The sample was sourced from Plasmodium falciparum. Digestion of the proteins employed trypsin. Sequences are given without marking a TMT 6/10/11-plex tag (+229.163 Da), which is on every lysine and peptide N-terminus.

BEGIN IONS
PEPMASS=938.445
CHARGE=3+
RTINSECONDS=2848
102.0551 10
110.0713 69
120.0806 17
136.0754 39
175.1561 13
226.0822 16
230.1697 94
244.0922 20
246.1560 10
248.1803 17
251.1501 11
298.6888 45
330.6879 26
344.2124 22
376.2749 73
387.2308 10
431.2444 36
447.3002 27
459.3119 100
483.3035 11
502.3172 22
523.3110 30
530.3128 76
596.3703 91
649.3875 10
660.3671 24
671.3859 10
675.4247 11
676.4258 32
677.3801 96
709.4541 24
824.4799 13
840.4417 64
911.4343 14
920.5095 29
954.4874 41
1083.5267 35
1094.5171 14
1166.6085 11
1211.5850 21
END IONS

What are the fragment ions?
376.2749	y1 +K
523.3110	y2 +M[Oxidation]
660.3671	y3 +H
330.6879	y3++
387.2308	y4++ +I
344.2124	b1 +N
431.2444	b2 +S
530.3128	b3 +V
677.3801	b4 +F
840.4417	b5 +Y
954.4874	b6 +N
1083.5267	b7 +E
1211.5850	b8 +Q
459.3119	y2-CH4SO
596.3703	y3-CH4SO
298.6888	y3-CH4SO++
709.4541	y4-CH4SO
824.4799	y5-CH4SO
1166.6085	y8-CH4SO
502.3172	a3
649.3875	a4
226.0822	int. NE-H2O
244.0922	int. NE
251.1501	int. IH
102.0551	immonium E
110.0713	immonium H
120.0806	immonium F
136.0754	immonium Y
230.1697	intact tag

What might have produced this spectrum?
NSVFYNEQNEENNNDIHM[Oxidation]K (prob. 99%)

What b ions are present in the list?
b1, b2, b3, b4, b5, b6, b7 and b8.

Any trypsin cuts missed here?
Missed sites: 0.

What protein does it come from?
AP2 domain transcription factor AP2-O5, putative (PF3D7_1449500, Q8IKY0), residues 94 to 112.